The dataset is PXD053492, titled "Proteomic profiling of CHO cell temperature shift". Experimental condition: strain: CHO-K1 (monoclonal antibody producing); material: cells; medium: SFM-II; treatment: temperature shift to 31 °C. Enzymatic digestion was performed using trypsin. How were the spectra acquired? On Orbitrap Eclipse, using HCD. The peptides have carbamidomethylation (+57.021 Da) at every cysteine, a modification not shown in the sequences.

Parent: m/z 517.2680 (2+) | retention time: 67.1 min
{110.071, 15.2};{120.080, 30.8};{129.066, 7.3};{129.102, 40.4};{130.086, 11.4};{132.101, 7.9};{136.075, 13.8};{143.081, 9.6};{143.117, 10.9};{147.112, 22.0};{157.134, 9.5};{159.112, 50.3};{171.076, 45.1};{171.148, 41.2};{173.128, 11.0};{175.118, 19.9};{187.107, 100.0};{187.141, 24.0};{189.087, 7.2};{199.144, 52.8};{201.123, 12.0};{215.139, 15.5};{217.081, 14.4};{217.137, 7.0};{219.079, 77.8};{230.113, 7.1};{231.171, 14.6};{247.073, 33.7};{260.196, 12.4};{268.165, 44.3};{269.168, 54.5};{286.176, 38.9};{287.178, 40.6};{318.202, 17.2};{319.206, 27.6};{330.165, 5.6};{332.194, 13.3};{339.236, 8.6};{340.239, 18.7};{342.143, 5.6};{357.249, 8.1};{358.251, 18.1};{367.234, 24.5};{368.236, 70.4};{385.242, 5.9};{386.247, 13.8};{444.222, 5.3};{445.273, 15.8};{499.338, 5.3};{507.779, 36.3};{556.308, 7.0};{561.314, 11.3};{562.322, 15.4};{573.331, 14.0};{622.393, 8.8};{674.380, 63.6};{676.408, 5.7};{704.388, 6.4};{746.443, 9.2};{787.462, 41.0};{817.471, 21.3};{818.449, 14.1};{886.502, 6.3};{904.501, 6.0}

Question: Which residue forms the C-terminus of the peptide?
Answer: Lysine, i.e. K.

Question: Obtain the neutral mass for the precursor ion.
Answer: First m/z − 1.00728, then × 2: 1032.521 Da.

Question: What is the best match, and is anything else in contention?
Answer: DMLTQLNAK (prob. 99%)

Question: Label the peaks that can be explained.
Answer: 129.102 y(1)-H2O, 130.086 y(1)-NH3, 147.112 y(1), 201.123 y(2)-NH3, 219.079 a(2), 247.073 b(2), 332.194 y(3), 342.143 b(3)-H2O, 445.273 y(4), 556.308 y(5)-NH3, 573.331 y(5), 674.380 y(6), 787.462 y(7)

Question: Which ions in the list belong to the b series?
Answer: b2.